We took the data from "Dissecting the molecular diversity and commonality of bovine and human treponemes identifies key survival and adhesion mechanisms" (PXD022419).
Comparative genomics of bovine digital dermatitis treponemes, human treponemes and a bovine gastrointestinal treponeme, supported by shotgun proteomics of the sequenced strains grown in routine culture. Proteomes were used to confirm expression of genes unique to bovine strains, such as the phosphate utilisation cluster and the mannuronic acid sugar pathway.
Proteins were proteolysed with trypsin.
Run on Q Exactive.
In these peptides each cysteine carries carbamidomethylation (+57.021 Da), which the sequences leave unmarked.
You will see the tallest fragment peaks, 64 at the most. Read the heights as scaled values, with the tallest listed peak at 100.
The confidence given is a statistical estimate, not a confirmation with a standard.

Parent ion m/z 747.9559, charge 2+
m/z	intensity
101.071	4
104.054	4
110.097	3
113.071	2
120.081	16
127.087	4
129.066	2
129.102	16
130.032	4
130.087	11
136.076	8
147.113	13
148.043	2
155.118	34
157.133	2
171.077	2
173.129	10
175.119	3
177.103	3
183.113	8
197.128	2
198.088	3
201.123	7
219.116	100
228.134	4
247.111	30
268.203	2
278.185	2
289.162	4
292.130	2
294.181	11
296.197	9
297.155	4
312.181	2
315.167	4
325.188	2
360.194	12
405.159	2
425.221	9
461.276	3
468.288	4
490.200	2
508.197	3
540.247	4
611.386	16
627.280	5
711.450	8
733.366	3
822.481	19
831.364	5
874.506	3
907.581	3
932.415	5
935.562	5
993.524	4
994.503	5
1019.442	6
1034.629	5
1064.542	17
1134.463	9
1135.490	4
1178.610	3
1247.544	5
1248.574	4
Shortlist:
1. RLDLIPNLVNTVK, 0.90
Modifications: none | Formula: C67H119N19O19 | Calculated mass: 1493.8930 Da | Mass error: +2.9 ppm | Cleavages seen: 5 of 12 | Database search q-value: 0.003 | Protein: LemA (TPE_2495, S5ZQM4) | Residues: 54-66 | Measured neutral mass: 1493.897 Da | Stretches of unproven order: R1-I5, P6-N7, N10-V12
Assigned peaks:
m/z 822.481: b7
m/z 129.102: y1-H2O
m/z 611.386: b5
m/z 147.113: y1
m/z 130.087: y1-NH3
m/z 935.562: b8
m/z 1034.629: b9
m/z 468.288: b8++
m/z 461.276: y4
Likely interfering peptide: M(ox)VIDSTGFSDMFK [z=2] - b2 247.111, y2 294.181, b3 360.194, y3 425.221, y4 540.247, y5 627.280, y7 831.364, y8 932.415, y9 1019.442